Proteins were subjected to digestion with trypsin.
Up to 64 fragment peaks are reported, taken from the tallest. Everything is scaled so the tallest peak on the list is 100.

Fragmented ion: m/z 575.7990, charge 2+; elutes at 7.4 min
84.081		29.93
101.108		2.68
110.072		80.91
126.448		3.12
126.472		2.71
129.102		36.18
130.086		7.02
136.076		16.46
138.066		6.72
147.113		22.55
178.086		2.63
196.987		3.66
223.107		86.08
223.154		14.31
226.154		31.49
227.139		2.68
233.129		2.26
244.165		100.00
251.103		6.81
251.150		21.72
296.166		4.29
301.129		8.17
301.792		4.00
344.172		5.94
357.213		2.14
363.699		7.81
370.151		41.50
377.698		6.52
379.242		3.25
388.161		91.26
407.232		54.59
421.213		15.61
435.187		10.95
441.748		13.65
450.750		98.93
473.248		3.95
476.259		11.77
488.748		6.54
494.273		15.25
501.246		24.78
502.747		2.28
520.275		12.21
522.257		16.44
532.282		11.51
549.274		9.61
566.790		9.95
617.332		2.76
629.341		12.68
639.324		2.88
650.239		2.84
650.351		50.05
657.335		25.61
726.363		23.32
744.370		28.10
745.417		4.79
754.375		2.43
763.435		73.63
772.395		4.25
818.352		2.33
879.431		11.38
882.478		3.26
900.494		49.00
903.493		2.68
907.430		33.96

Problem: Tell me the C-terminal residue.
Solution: Lysine (K)

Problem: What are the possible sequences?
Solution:
- SYHLKDYPK, 99%

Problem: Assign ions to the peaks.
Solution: 147.11 (y1); 244.17 (y2); 407.23 (y3); 522.26 (y4); 650.35 (y5); 763.44 (y6); 900.49 (y7); 450.75 (y7++); 532.28 (y8++); 251.10 (b2); 388.16 (b3); 501.25 (b4); 629.34 (b5); 744.37 (b6); 907.43 (b7); 502.75 (b8++); 129.10 (y1-H2O); 130.09 (y1-NH3); 226.15 (y2-H2O); 227.14 (y2-NH3); 882.48 (y7-H2O); 441.75 (y7-H2O++); 370.15 (b3-H2O); 726.36 (b6-H2O); 223.11 (a2); 473.25 (a4); 879.43 (a7); 566.79 (p-H2O++); 223.15 (int. HL-CO); 251.15 (int. HL); 301.13 (int. YH); 357.21 (int. LKD); 494.27 (int. HLKD); 520.28 (int. LKDY); 84.08 (imm. K-NH3); 101.11 (imm. K); 110.07 (imm. H); 136.08 (imm. Y)

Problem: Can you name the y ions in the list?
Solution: y1, y2, y3, y4, y5, y6, y7 and y8.

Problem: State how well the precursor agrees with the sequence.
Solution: The m/z calculates to 575.7982, so the error is +1.4 ppm.

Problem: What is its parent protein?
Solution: aldehyde dehydrogenase (NAD(+)) (SMACR_03754, A0A8S8ZIJ7), residues 459 to 467.